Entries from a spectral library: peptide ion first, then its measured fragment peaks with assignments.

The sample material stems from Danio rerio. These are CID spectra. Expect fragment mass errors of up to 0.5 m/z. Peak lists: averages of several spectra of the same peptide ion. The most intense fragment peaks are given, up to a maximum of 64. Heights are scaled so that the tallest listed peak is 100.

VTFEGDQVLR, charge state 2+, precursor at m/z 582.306
175.00	4 <y1>
201.00	5
249.00	8
277.00	13
288.20	9 <y2>
330.20	14 <b3-H2O>
331.00	5
387.40	10 <y3>
449.20	7 <a4>
459.20	11 <b4-H2O>
466.20	8
477.20	16 <b4>
478.20	6 <b4 isotope>
482.20	69 <y8++>
482.80	27
489.20	5
498.20	6
507.00	4
513.60	4
515.40	9 <y4>
516.20	6
520.80	8
523.40	10
530.60	7
533.20	16
541.60	7
544.00	8
545.20	4
554.60	7
563.60	13
564.40	4
564.80	6
565.40	7
569.20	16
569.60	9
572.20	8
572.80	10
573.20	26 <prec-H2O++>
573.80	18
574.40	9
574.80	7
576.20	6
613.80	6
630.40	12 <y5>
687.40	100 <y6>
688.40	24 <y6 isotope>
689.40	5
690.40	4
750.60	4
760.00	5
777.20	7
816.40	22 <y7>
817.60	8 <y7 isotope>
818.40	8
840.40	4
877.40	5
963.60	37 <y8>
964.60	20 <y8 isotope>
965.40	5
966.20	5
971.80	7
972.60	9
989.60	8 <b9>
991.20	5
ID confidence: 0.99

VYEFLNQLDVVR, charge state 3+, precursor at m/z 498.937
263.20	8 <b2>
274.20	10 <y2>
356.40	9 <y6-H2O++ or y3-NH3>
356.80	4
365.40	5 <y6++>
373.40	14 <y3>
374.20	7
383.20	4
386.20	8
404.80	6
422.20	47 <y7++>
422.80	26
442.80	5
447.80	27 <b7++>
448.20	11
448.80	6
456.80	5
457.80	5
470.40	10
471.20	12
473.40	7
473.80	6
477.80	8
478.80	6
479.80	5
480.40	5
481.40	7
481.80	11
482.40	11
483.20	7
485.60	7
487.20	14
487.60	16
488.40	100 <y4>
489.40	24 <y4 isotope>
490.20	10
491.20	8
491.60	8
493.20	25 <prec-H2O+++>
493.60	28
494.40	5
504.40	6 <b8++>
504.80	8
538.20	5
539.40	12 <b4>
543.40	6
543.80	5
552.80	6
600.40	9
601.40	34 <y5>
602.40	15 <y5 isotope>
603.40	4
608.40	5
611.40	9 <b10++>
616.80	10 <y10++>
617.60	7
624.40	4
652.40	35 <b5>
653.40	11 <b5 isotope>
729.60	5 <y6>
766.20	5
877.40	6
894.60	17 <b7>
895.40	10 <b7 isotope>
ID confidence: 0.99

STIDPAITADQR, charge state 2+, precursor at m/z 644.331
283.40	10
284.20	13 <b3-H2O>
303.20	27 <y2>
397.20	12
399.20	15 <b4-H2O>
400.20	10
417.20	36 <b4>
418.20	23
436.20	24
436.80	11
489.40	26 <y4>
514.00	9
529.80	9
545.60	11
550.40	16 <y10++>
550.80	17
551.20	12
574.00	10
585.40	20 <b6>
590.40	98 <y5>
591.40	31 <y5 isotope>
592.40	13
592.80	11
600.20	9
610.40	12
611.60	11
613.60	13
615.60	10
624.40	10
626.40	9
626.80	14
627.40	13
628.40	12
630.20	11
633.40	23
634.20	19
634.60	14
635.40	26 <prec-H2O++>
635.80	22
636.20	18
636.80	18
637.40	12
638.20	17
647.40	20
680.40	17 <b7-H2O>
681.40	9 <b7-H2O isotope>
697.60	16
698.40	60 <b7>
699.40	19 <b7 isotope>
700.40	11
703.40	15 <y6>
704.40	10
763.60	10
774.40	11 <y7>
799.40	9 <b8>
852.40	10
870.60	12 <b9>
871.60	100 <y8>
872.60	43 <y8 isotope>
873.60	14
985.60	14 <b10>
986.60	41 <y9>
987.40	18 <y9 isotope>
1099.60	13 <y10>
ID confidence: 0.99

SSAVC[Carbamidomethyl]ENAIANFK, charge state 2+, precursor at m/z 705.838
294.20	29 <y2>
317.20	15 <a4>
345.20	17 <b4>
408.40	55 <y3>
462.40	11 <y4-NH3>
479.40	100 <y4>
480.40	18 <y4 isotope>
583.40	25 <y10++>
583.80	22
592.40	48 <y5>
593.40	15 <y5 isotope>
606.00	12
618.80	19
619.40	17
649.60	19
659.80	15
663.40	22 <y6>
665.00	15
675.60	11
682.80	11
683.80	11
684.60	11
685.00	18
687.40	14
688.00	14
688.40	15
689.40	14
691.00	15
696.40	18
696.80	29 <prec-H2O++>
697.40	49
697.80	24
698.40	12
699.40	14
731.40	12 <b7-NH3>
777.40	25 <y7>
778.40	11 <y7 isotope>
801.40	11 <b8-H2O>
802.40	13 <b8-NH3>
896.40	17
897.40	16
906.60	30 <y8>
907.60	18 <y8 isotope>
914.60	16
915.40	21 <b9-NH3>
916.40	11 <b9-NH3 isotope>
931.40	17
932.40	23 <b9>
933.40	15 <b9 isotope>
934.40	13
986.40	23
987.00	11
1003.60	21 <b10>
1066.60	88 <y9>
1067.60	52 <y9 isotope>
1068.60	16
1069.20	13
1069.60	14
1100.60	19 <b11-NH3>
1117.60	20 <b11>
1118.20	13
1118.60	12
1166.60	12
1264.60	11 <b12>
ID confidence: 0.99